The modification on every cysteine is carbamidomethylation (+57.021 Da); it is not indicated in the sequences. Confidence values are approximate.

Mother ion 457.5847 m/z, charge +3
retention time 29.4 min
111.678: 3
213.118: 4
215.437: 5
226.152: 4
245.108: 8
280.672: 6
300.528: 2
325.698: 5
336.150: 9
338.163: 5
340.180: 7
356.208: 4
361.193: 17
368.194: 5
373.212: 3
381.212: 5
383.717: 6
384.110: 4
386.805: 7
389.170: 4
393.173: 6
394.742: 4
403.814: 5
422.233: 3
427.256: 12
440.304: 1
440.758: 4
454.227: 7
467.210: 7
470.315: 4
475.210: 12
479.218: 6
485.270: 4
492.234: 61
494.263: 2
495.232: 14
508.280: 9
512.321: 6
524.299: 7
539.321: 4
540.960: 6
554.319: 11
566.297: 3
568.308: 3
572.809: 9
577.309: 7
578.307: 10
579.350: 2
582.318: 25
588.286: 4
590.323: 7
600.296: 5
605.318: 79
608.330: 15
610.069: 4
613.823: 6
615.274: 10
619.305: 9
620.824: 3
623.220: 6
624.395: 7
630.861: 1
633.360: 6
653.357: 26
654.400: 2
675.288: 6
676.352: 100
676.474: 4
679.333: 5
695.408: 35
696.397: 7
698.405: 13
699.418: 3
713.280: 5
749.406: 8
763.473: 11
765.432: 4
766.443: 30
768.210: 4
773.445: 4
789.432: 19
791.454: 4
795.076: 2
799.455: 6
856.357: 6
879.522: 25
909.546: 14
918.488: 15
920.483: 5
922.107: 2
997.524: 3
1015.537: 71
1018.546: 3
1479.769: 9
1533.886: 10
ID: LNKPEIALMWR
Match confidence: very strong
Mods: none
Chemical formula: C63H103N17O15S
Mass error: -15.8 ppm
Bonds covered: 7 of 10
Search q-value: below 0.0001
From protein: 6-phosphogluconate dehydrogenase, decarboxylating (PDIGIT_LOCUS8259, A0A9W4XRT0)
Protein's organism: Periconia digitata
Peak assignments: {"361.193": "y2", "492.234": "y3", "605.318": "y4", "676.352": "y5", "789.432": "y6", "918.488": "y7", "1015.537": "y8", "508.280": "y8^2", "582.318": "b5", "695.408": "b6", "766.443": "b7", "383.717": "b7^2", "879.522": "b8", "475.210": "y3-17", "588.286": "y4-17", "997.524": "y8-18", "620.824": "y10-17^2", "749.406": "b7-17", "590.323": "b10-17^2", "226.152": "int. KP"}

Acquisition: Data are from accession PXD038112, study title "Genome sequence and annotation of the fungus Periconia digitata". Taxonomy: Periconia digitata. Proteolysis was carried out with trypsin. Instrument | timsTOF Pro.